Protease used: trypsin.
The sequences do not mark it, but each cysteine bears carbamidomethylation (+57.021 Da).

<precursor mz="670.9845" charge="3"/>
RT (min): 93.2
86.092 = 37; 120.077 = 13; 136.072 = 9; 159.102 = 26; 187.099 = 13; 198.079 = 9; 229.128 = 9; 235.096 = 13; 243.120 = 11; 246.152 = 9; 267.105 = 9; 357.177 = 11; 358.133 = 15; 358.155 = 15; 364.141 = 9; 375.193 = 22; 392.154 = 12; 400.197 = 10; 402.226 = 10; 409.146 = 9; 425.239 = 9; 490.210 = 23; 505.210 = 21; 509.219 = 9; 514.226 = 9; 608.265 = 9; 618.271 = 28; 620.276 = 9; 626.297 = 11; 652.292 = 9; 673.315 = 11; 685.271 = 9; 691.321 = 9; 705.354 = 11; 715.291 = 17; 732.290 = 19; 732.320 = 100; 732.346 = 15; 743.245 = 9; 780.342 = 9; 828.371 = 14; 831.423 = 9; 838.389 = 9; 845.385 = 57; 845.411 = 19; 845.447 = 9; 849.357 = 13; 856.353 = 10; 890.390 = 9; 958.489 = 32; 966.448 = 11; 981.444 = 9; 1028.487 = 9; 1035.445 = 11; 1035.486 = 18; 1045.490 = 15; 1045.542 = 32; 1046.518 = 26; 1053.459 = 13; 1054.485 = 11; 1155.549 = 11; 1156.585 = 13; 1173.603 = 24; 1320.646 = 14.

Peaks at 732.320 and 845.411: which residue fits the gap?
For a gap of 113.091, the match is leucine or isoleucine (L/I), with residue mass 113.084.

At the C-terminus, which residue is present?
Residue: arginine (R).

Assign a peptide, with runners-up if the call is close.
SVLEDFFQSLINQDEAR
Reliability: 99%

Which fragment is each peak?
y2 at 246.15 | y3 at 375.19 | y5 at 618.27 | y6 at 732.32 | y7 at 845.41 | y8 at 958.49 | y9 at 1045.54 | y11 at 1320.65 | b6 at 691.32 | b7 at 838.39 | b8 at 966.45 | b9 at 1053.46 | y2-NH3 at 229.13 | y6-NH3 at 715.29 | y6-NH3(2+) at 358.16 | y7-NH3 at 828.37 | y9-NH3 at 1028.49 | y10-H2O at 1155.55 | b6-H2O at 673.32 | b9-H2O at 1035.49 | int(NQD) at 358.13 | Imm-F at 120.08